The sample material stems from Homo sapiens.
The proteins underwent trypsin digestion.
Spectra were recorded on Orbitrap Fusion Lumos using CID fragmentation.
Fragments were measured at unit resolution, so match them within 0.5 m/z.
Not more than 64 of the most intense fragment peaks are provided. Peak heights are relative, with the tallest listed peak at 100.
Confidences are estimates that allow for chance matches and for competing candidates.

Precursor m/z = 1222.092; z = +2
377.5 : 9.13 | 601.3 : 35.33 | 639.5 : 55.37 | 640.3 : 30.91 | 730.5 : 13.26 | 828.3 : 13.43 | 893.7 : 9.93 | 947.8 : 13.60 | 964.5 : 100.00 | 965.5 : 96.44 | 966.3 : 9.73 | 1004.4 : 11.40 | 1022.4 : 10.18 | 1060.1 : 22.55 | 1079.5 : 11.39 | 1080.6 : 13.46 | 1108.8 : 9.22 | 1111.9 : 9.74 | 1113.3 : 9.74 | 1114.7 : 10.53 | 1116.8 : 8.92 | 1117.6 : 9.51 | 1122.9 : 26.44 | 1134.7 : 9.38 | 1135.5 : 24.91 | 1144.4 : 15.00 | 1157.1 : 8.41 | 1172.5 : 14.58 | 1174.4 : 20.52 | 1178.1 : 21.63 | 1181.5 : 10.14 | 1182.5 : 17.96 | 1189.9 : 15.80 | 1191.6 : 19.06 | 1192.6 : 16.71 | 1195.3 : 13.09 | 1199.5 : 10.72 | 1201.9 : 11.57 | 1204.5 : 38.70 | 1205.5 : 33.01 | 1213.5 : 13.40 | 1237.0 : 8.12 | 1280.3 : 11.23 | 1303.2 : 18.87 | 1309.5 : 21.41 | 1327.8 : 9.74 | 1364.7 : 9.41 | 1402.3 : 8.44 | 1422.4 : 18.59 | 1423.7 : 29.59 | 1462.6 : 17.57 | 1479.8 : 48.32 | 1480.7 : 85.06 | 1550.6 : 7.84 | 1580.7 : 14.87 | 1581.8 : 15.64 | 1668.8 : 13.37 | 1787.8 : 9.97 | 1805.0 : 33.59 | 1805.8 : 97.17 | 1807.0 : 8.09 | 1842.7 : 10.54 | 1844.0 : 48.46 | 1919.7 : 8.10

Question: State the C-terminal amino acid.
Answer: Arginine, symbol R.

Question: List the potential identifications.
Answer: (+229.16)-FFDHSGTLVMDAYEPEISR
Certainty: almost certain, 99%

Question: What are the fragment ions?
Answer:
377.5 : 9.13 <b1> | 601.3 : 35.33 <y5> | 639.5 : 55.37 <b3> | 640.3 : 30.91 <n/a> | 730.5 : 13.26 <y6> | 828.3 : 13.43 <n/a> | 893.7 : 9.93 <y7> | 947.8 : 13.60 <n/a> | 964.5 : 100.00 <y8> | 965.5 : 96.44 <n/a> | 966.3 : 9.73 <n/a> | 1004.4 : 11.40 <n/a> | 1022.4 : 10.18 <n/a> | 1060.1 : 22.55 <n/a> | 1079.5 : 11.39 <y9> | 1080.6 : 13.46 <n/a> | 1108.8 : 9.22 <n/a> | 1111.9 : 9.74 <n/a> | 1113.3 : 9.74 <n/a> | 1114.7 : 10.53 <n/a> | 1116.8 : 8.92 <n/a> | 1117.6 : 9.51 <n/a> | 1122.9 : 26.44 <n/a> | 1134.7 : 9.38 <b8> | 1135.5 : 24.91 <n/a> | 1144.4 : 15.00 <n/a> | 1157.1 : 8.41 <n/a> | 1172.5 : 14.58 <n/a> | 1174.4 : 20.52 <n/a> | 1178.1 : 21.63 <n/a> | 1181.5 : 10.14 <n/a> | 1182.5 : 17.96 <n/a> | 1189.9 : 15.80 <n/a> | 1191.6 : 19.06 <n/a> | 1192.6 : 16.71 <n/a> | 1195.3 : 13.09 <n/a> | 1199.5 : 10.72 <n/a> | 1201.9 : 11.57 <n/a> | 1204.5 : 38.70 <n/a> | 1205.5 : 33.01 <n/a> | 1213.5 : 13.40 <n/a> | 1237.0 : 8.12 <n/a> | 1280.3 : 11.23 <n/a> | 1303.2 : 18.87 <n/a> | 1309.5 : 21.41 <y11> | 1327.8 : 9.74 <n/a> | 1364.7 : 9.41 <b10> | 1402.3 : 8.44 <n/a> | 1422.4 : 18.59 <n/a> | 1423.7 : 29.59 <n/a> | 1462.6 : 17.57 <n/a> | 1479.8 : 48.32 <b11> | 1480.7 : 85.06 <n/a> | 1550.6 : 7.84 <b12> | 1580.7 : 14.87 <y14> | 1581.8 : 15.64 <y14 isotope> | 1668.8 : 13.37 <n/a> | 1787.8 : 9.97 <y16-NH3> | 1805.0 : 33.59 <y16> | 1805.8 : 97.17 <n/a> | 1807.0 : 8.09 <n/a> | 1842.7 : 10.54 <b14> | 1844.0 : 48.46 <n/a> | 1919.7 : 8.10 <y17>

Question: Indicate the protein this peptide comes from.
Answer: Signal peptidase complex subunit 2 (SPCS2, Q15005), residues 196 to 214.

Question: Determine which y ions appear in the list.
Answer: y5, y6, y7, y8, y9, y11, y14, y16 and y17.